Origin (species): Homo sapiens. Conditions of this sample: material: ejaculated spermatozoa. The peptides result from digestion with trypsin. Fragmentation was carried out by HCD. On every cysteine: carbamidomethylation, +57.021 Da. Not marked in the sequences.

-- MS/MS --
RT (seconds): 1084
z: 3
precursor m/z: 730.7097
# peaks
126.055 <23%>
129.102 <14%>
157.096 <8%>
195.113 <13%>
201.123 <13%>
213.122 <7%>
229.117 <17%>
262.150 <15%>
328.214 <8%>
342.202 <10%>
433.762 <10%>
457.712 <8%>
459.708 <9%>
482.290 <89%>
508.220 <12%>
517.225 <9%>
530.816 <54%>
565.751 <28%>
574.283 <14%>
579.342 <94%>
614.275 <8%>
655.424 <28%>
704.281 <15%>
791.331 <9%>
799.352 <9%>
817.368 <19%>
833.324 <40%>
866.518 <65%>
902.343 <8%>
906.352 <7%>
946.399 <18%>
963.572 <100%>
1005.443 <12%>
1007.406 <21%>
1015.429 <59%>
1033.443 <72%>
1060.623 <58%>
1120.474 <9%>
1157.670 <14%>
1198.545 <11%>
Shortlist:
* TDSREDEISPPPPNPVVKGR [highly likely]
Mods: none
Formula: C93H152N28O33
Monoisotopic mass: 2189.1077 Da
Precursor mass error: -0.2 ppm
Protein: cAMP-dependent protein kinase type I-alpha regulatory subunit (PRKAR1A, P10644)
Precursor neutral mass: 2189.107 Da
Residues the ladder does not order: T1-D6, P13-N14, P15-R20
Identified fragments: internal PP (195.11), internal IS (201.12), y6^2+ (328.21), y8^2+ (433.76), y9^2+ (482.29), b9-H2O^2+ (508.22), b9^2+ (517.23), y10^2+ (530.82), b10^2+ (565.75), y11^2+ (579.34), b11^2+ (614.28), y6 (655.42), b6 (704.28), b7 (833.32), y8 (866.52), b8 (946.40), y9 (963.57), a9 (1005.44), b9-H2O (1015.43), b9 (1033.44), y10 (1060.62), y11 (1157.67)